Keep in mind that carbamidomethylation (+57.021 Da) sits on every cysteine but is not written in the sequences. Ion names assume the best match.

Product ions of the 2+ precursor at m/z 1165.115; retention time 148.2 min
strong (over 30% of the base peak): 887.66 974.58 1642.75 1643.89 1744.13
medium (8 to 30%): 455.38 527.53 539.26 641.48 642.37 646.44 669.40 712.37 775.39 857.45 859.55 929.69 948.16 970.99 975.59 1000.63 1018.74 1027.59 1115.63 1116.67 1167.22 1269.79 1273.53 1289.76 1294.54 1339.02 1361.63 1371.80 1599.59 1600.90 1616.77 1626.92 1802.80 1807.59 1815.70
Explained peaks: y5 527.53, y6 +N 641.48, y7 +A 712.37, y8 +F 859.55, y9 +D 974.58, y16 1642.75, y17 +T 1744.13, b17 1802.80, b4-H2O 455.38, b6-H2O 669.40, b15-NH3 1600.90, y9 isotope 975.59
Interpretation: [Gln->pyro-Glu]-QFLTLTPAGEQSVDFANPLAVK
How sure: 90%
Theoretical neutral mass: 2328.2002 Da
Protein: Ribosomal RNA large subunit methyltransferase F (rlmF, Q8X7W6)
Location: 32-53
Observed mass: 2328.215 Da
Order not shown by the fragments: Q1-L5, P7-V13, P18-K22

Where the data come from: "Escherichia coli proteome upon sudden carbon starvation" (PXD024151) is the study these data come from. Organism of origin: Escherichia coli. The study compares the proteome of Escherichia coli in exponential growth in LB with cells that were suddenly shifted to carbon-free M9 salts for 4 hours. Each condition has two biological replicates, analysed label-free. Recorded for this sample: material: cells. Peptides were produced with trypsin as the protease. MS/MS on LTQ Orbitrap Elite, fragmentation by CID. Fragment m/z values are accurate only to about 0.5.